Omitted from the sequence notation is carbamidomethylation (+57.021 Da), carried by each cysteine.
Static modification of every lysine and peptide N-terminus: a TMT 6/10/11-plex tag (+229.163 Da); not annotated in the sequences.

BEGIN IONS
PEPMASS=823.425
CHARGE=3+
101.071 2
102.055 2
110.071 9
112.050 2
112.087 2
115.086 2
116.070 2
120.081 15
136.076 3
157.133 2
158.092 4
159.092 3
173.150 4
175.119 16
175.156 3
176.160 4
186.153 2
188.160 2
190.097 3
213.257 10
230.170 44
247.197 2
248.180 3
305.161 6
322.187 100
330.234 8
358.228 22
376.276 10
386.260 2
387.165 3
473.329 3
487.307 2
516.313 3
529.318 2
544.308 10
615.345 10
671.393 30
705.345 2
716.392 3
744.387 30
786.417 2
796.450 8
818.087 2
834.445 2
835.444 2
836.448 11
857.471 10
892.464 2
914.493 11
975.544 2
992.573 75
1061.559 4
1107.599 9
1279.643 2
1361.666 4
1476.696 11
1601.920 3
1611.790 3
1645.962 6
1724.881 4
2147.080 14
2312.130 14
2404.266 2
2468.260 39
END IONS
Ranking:
1) QWAEIGFQGDDPKTDFR, 99%
Chemical formula: C106[13C]8H168N26[15N]2O33
Intensity explained: 80%
Bonds covered: 12 of 16
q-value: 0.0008
Protein match: ELMO domain-containing protein 2 (ELMOD2, Q8IZ81)
Organism: Homo sapiens
Marked peaks: immonium Q = 101.07 | immonium E = 102.06 | immonium R-NH3 = 112.09 | immonium F = 120.08 | y1-NH3 = 158.09 | immonium W = 159.09 | y1 = 175.12 | tag ion = 230.17 | y2-NH3 = 305.16 | y2 = 322.19 | a1 = 330.23 | b1 = 358.23 | WAE internal = 387.17 | a2 = 516.31 | b2 = 544.31 | b3 = 615.35 | DPKT internal = 671.39 | a4 = 716.39 | b4 = 744.39 | b5 = 857.47 | b6 = 914.49 | y6-NH3 = 975.54 | y6 = 992.57 | b7 = 1061.56 | y7 = 1107.60 | y9 = 1279.64 | b10 = 1361.67 | b11 = 1476.70 | y12 = 1611.79 | y13 = 1724.88 | b15 = 2147.08 | p = 2468.26

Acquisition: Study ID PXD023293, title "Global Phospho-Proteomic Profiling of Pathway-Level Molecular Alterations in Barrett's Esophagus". Species of origin: Homo sapiens. Sample details: material: esophageal biopsy; multiplexed: Barrett's esophagus, paired adjacent normal and non-Barrett's control biopsies. Digested with trypsin. Recorded on Q Exactive HF-X. Multiply charged fragments may be listed at their singly charged m/z, since the data were charge-deconvoluted.